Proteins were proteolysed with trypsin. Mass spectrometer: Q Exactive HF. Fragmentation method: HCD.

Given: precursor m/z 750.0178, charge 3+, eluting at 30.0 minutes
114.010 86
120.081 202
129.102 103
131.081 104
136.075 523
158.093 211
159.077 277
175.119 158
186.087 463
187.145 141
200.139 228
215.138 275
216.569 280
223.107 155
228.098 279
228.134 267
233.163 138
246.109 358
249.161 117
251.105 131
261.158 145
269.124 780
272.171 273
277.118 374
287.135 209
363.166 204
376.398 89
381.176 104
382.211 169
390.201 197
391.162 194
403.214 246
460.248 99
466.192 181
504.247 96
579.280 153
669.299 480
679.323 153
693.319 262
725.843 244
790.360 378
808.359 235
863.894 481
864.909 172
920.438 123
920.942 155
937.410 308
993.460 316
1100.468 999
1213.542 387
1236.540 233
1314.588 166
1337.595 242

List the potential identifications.
TGSYLFEITNEGDKNLC[Carbamidomethyl]MR
How sure: confident, 99%

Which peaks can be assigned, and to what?
120.081 [imm(F)]; 131.081 [a2]; 136.075 [imm(Y)]; 158.093 [y1-NH3]; 159.077 [b2]; 175.119 [y1]; 187.145 [int(IT-CO)]; 200.139 [int(NL-CO)]; 215.138 [int(IT)]; 223.107 [int(SY-CO)]; 228.098 [b3-H2O]; 228.134 [int(NL)]; 233.163 [int(LF-CO)]; 246.109 [b3]; 251.105 [int(SY)]; 261.158 [int(LF)]; 277.118 [int(FE)]; 390.201 [int(LFE)]; 391.162 [b4-H2O]; 466.192 [y3]; 504.247 [b5-H2O]; 579.280 [y4]; 669.299 [y11 2+]; 693.319 [y5]; 725.843 [y12 2+]; 790.360 [y13 2+]; 863.894 [y14 2+]; 920.438 [y15 2+]; 920.942 [y15 2+ iso1]; 993.460 [y8]; 1236.540 [y10]; 1337.595 [y11]

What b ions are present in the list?
b2 and b3.

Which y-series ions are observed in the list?
y1, y3, y4, y5, y8, y10, y11, y12, y13, y14 and y15.